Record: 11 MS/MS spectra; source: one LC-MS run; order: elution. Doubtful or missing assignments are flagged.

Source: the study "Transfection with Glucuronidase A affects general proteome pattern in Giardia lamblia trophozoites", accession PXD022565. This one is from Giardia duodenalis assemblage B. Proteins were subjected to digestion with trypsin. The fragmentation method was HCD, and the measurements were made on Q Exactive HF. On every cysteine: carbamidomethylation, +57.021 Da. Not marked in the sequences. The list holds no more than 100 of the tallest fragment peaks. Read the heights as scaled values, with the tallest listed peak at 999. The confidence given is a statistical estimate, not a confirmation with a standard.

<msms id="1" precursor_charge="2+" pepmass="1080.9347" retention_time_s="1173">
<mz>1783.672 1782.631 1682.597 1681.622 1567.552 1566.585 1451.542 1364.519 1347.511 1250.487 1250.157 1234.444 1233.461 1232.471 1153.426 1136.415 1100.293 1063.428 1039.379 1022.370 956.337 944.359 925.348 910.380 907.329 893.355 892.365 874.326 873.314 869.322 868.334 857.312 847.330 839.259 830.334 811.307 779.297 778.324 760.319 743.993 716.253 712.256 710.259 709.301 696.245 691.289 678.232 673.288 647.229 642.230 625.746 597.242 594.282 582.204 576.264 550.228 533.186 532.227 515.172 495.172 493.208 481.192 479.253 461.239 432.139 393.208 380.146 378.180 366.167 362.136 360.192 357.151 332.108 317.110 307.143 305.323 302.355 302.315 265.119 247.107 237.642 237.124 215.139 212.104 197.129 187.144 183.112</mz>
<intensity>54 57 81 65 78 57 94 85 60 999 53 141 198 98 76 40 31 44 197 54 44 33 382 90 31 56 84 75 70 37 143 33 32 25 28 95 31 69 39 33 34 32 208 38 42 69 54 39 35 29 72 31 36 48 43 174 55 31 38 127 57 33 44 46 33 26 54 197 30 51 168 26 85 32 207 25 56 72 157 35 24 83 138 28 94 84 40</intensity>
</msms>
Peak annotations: none made
Top hit: no reliable match
Observed mass: 2159.855 Da
A peptide near this m/z would explain some peaks: LTYTDDSNPNNGGTCGDACK (2+), giving 215.14 b2, 307.14 y2, 378.18 y3, 479.25 b4, 493.21 y4, 550.23 y5, 709.30 b6, 710.26 y6, 811.31 y7, 868.33 y8, 910.38 b8, 925.35 y9, 1250.49 y12, 1566.59 y15, 1681.62 y16

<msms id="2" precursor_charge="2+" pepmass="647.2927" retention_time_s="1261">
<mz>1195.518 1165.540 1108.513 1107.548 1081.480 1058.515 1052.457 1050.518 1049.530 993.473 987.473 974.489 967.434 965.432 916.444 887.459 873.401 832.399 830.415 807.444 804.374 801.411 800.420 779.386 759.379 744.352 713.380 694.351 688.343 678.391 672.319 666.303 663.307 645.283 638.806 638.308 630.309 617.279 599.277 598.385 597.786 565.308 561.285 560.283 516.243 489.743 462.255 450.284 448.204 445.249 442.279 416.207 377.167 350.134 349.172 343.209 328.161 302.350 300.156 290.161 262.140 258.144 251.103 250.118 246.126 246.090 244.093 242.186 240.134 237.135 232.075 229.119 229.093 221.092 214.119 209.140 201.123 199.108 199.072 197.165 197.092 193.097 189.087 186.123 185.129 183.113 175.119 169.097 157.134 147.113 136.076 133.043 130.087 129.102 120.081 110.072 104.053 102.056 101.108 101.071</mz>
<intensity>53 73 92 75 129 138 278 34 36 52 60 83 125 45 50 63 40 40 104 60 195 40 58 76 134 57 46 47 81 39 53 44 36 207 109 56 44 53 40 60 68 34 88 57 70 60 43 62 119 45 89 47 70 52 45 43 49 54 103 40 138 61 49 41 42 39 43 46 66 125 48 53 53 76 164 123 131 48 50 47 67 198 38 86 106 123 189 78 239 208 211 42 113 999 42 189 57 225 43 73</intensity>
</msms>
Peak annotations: 147.11 y1, 258.14 b2, 516.24 b5, 744.35 b7, 873.40 b8, 129.10 y1-H2O, 130.09 y1-NH3, 240.13 b2-H2O, 101.11 a1, 102.06 imm(E), 133.04 imm(C(cam))
Top hit: KENGSLDECNK
Estimated confidence: moderate
Observed mass: 1292.571 Da
Further peaks fit a co-eluting peptide: HVAAHLSPCFR (2+), giving 175.12 y1, 237.14 b2, 666.30 y5, 779.39 y6, 916.44 y7, 1058.52 y9

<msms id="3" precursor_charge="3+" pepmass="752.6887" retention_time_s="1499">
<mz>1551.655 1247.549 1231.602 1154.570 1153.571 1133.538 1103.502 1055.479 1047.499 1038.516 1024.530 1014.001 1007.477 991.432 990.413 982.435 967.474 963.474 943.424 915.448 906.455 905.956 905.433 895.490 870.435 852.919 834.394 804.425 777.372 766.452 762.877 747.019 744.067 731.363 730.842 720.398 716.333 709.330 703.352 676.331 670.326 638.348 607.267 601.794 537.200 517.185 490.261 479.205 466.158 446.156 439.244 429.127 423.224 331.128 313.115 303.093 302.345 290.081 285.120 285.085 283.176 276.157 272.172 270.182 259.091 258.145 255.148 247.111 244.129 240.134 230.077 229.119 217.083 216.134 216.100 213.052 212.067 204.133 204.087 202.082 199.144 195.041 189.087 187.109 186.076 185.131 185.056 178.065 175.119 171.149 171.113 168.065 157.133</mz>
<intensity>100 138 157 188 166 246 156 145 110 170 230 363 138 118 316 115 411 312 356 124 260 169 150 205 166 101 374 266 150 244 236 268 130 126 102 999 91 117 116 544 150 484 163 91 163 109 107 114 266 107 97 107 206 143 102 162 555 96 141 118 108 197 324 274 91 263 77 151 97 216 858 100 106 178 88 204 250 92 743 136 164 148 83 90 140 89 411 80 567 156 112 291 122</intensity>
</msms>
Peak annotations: none made
Top hit: no peptide assigned
Observed mass: 2255.044 Da

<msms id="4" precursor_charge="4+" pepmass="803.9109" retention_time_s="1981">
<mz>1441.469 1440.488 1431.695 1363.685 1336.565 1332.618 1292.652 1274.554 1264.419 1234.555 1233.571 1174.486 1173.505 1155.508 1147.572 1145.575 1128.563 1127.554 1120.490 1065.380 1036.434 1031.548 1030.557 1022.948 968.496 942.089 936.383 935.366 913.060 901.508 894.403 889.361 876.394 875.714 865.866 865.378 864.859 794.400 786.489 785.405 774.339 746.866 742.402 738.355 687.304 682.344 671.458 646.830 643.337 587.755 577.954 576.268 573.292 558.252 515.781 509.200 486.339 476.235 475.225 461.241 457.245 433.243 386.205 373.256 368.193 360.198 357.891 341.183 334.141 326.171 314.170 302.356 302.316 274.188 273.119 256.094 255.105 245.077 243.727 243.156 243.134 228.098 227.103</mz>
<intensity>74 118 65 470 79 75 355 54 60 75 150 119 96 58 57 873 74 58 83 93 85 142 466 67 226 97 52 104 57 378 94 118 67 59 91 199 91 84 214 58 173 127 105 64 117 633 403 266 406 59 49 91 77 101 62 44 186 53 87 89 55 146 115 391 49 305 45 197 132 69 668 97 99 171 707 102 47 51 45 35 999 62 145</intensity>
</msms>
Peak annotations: none made
Top hit: no reliable match
Observed mass: 3211.614 Da
A peptide near this m/z would explain some peaks: LEAFDEDDGKIVVR (2+), giving 243.13 b2, 274.19 y2, 314.17 b3, 373.26 y3, 461.24 b4, 486.34 y4, 576.27 b5, 671.46 y6, 786.49 y7, 901.51 y8, 935.37 b8, 1030.56 y9, 1145.58 y10, 1233.57 b11, 1292.65 y11, 1363.69 y12, 1431.70 b13

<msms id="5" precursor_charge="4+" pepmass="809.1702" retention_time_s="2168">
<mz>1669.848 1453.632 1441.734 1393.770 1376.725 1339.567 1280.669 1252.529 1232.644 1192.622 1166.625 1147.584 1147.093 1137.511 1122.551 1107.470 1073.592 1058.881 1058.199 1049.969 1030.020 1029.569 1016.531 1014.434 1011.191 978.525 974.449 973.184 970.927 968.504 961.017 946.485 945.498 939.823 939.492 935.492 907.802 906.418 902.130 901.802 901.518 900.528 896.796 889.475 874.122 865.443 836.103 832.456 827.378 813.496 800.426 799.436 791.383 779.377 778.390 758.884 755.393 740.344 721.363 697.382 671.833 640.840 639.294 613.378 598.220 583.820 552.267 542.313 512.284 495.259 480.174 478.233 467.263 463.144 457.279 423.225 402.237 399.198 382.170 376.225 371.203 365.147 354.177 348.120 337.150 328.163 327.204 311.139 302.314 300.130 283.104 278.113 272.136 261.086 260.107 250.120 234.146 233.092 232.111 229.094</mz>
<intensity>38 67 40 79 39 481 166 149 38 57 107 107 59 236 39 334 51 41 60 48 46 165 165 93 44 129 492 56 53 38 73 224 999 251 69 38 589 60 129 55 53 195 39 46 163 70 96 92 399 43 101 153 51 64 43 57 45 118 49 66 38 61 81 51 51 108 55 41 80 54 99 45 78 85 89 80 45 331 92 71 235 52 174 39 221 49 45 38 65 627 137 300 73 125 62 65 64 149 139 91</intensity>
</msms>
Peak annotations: none made
Top hit: no peptide assigned
Observed mass: 3232.652 Da
A peptide near this m/z would explain some peaks: YNSDYFSTSEFEK (2+), giving 278.11 b2, 365.15 b3, 423.23 y3, 480.17 b4, 552.27 y4, 639.29 y5, 740.34 y6, 827.38 y7, 974.45 y8, 1137.51 y9, 1252.53 y10, 1339.57 y11

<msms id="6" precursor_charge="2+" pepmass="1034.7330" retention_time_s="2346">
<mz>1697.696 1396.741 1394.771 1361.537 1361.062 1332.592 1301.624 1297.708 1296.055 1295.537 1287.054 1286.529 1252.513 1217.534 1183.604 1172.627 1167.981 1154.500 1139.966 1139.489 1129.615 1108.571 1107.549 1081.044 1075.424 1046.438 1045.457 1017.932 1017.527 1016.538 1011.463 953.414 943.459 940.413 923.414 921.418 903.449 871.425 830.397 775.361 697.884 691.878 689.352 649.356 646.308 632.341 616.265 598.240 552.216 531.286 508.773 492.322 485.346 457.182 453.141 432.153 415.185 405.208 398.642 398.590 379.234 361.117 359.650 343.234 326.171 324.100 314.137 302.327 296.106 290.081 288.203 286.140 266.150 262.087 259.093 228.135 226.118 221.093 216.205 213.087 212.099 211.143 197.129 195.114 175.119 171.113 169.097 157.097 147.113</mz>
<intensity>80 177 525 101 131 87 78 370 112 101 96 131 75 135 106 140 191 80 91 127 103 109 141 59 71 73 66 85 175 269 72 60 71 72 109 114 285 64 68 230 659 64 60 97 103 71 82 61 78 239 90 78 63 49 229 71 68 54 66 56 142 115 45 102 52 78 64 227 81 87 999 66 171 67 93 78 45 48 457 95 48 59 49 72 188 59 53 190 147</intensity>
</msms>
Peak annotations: none made
Top hit: unassigned
Observed mass: 2067.451 Da

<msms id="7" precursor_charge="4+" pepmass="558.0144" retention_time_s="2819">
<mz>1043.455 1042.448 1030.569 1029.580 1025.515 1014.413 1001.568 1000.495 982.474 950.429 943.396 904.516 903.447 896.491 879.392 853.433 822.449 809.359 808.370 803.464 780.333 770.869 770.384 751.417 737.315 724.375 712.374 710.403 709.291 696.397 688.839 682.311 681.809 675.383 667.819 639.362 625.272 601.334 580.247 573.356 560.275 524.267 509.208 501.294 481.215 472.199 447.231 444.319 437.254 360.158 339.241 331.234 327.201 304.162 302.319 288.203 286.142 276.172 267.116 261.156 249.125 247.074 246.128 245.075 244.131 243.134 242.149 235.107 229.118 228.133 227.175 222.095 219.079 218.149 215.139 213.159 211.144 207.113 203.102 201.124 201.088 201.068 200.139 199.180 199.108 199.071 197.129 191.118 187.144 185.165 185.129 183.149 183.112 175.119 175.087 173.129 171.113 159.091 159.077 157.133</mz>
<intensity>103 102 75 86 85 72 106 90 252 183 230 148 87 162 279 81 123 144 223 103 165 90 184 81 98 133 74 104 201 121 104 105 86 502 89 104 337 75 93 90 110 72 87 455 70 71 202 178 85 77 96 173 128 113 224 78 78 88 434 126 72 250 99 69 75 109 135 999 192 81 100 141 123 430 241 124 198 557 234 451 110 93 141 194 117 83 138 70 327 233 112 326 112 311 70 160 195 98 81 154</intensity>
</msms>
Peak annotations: none made
Top hit: unidentified
Observed mass: 2228.028 Da

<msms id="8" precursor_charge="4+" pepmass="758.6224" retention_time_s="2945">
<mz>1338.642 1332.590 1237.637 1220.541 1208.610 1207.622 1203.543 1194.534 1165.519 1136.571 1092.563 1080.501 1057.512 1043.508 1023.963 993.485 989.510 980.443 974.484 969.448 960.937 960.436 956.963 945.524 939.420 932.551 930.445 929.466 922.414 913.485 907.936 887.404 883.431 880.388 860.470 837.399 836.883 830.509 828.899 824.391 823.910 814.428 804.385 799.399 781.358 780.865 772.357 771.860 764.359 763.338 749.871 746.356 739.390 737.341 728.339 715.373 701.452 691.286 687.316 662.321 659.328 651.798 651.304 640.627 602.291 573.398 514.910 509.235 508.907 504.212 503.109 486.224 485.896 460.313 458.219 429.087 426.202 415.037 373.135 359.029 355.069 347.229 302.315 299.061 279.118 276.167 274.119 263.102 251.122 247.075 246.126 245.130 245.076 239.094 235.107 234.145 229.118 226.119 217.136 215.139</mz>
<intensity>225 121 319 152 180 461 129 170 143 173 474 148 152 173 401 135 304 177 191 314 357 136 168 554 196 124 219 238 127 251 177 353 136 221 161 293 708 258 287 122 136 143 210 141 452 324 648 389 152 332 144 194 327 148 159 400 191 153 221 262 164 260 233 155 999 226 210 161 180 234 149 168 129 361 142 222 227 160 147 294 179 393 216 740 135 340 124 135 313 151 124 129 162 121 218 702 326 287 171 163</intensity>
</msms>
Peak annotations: 234.15 y2, 347.23 y3, 460.31 y4, 573.40 y5, 701.45 y6, 945.52 y8, 1207.62 y10, 1080.50 y19-NH3++, 781.36 b7-NH3, 837.40 b8-H2O
Top hit: QAM(ox)TPRPGADHDVTSIMDFDEQILLSK
Estimated confidence: moderate
Other possibilities: QAMTPRPGADHDVTSIM(ox)DFDEQILLSK - very weak
Localization is not certain.
Observed mass: 3030.460 Da

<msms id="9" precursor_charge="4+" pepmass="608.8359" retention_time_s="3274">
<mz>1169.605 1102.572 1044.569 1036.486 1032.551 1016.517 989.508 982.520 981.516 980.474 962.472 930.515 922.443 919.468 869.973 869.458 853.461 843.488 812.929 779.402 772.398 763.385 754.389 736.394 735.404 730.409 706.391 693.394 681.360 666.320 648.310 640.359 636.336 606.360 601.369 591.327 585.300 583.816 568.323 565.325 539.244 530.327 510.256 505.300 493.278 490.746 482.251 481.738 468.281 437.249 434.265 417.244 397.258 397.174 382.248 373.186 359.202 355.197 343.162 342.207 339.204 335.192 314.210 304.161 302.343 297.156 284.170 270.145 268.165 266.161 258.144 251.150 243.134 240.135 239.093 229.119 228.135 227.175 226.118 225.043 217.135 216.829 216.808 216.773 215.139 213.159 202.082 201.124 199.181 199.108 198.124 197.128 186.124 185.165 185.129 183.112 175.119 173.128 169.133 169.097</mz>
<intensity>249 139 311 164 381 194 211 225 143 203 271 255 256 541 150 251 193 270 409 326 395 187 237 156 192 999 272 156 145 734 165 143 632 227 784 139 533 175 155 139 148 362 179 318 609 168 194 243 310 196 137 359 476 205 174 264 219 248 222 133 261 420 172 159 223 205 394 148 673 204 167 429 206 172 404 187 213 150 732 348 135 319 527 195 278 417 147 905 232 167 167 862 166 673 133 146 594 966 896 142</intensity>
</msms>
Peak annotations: 335.19 y3, 434.27 y4, 505.30 y5, 636.34 y6, 735.40 y7, 1036.49 y10, 754.39 y14++, 359.20 y7-H2O++
Top hit: EARLKILTPFQVDDAVMAVTSK
Estimated confidence: strong
PTMs: none
Monoisotopic mass: 2431.3145 Da
Matched intensity: 8%
Cleavages seen: 7 of 21
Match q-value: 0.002
Observed mass: 2431.314 Da

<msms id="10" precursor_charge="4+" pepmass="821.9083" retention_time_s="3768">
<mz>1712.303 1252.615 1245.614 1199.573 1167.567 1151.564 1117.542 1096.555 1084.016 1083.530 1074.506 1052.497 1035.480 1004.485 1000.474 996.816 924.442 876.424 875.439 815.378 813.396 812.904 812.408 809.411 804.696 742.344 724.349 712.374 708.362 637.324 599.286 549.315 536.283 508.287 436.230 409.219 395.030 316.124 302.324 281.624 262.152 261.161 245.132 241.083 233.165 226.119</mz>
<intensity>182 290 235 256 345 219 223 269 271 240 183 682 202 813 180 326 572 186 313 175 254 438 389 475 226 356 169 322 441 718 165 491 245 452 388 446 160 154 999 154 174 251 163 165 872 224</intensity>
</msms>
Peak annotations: none made
Top hit: none found
Observed mass: 3283.604 Da

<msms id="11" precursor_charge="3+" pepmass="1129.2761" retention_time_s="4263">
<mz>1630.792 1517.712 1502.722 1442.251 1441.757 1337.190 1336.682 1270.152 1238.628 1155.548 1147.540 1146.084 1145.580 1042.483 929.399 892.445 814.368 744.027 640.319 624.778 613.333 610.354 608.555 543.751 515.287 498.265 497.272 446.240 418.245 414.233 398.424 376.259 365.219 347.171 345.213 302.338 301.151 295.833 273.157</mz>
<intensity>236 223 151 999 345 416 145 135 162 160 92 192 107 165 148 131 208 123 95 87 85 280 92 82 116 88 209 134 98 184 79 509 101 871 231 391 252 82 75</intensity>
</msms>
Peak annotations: none made
Top hit: unidentified
Observed mass: 3384.806 Da